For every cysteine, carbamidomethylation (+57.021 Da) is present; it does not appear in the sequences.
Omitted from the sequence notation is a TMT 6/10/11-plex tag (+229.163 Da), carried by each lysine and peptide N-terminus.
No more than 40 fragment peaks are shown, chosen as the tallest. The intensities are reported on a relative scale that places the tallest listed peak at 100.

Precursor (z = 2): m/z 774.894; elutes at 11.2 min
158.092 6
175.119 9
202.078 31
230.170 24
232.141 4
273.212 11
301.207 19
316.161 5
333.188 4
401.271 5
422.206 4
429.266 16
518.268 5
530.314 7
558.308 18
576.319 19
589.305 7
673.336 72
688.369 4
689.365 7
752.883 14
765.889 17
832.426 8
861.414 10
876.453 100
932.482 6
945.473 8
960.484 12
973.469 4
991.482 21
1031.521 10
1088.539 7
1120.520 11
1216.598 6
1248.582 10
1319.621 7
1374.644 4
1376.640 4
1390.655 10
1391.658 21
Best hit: AQEN[Deamidated]TSVAGQTGR
Conf.: confident
Mods: deamidation on N4 | Bond coverage: 11 of 12 | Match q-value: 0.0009 | Order not shown by the fragments: T5-S6
Assigned peaks: y1-17 = 158.092 | y1 = 175.119 | intact tag = 230.170 | y2 = 232.141 | a1 = 273.212 | b1 = 301.207 | y3-17 = 316.161 | y3 = 333.188 | a2 = 401.271 | b2 = 429.266 | y5 = 518.268 | a3 = 530.314 | b3 = 558.308 | y6 = 589.305 | b4 = 673.336 | y7 = 688.369 | precursor-18^2 = 765.889 | b6 = 861.414 | y9 = 876.453 | a7 = 932.482 | b7 = 960.484 | y10-18 = 973.469 | y10 = 991.482 | b8 = 1031.521 | b9 = 1088.539 | y11 = 1120.520 | b10 = 1216.598 | y12 = 1248.582

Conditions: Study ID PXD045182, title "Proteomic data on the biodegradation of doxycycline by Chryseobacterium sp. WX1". Sampled organism(s): Chryseobacterium sp. P567. Experimental condition: strain: WX1; material: cells; time: 24 h; medium: doxycycline degradation medium. Cleavage enzyme: trypsin. Instrument: Orbitrap Exploris 480; fragmentation: HCD.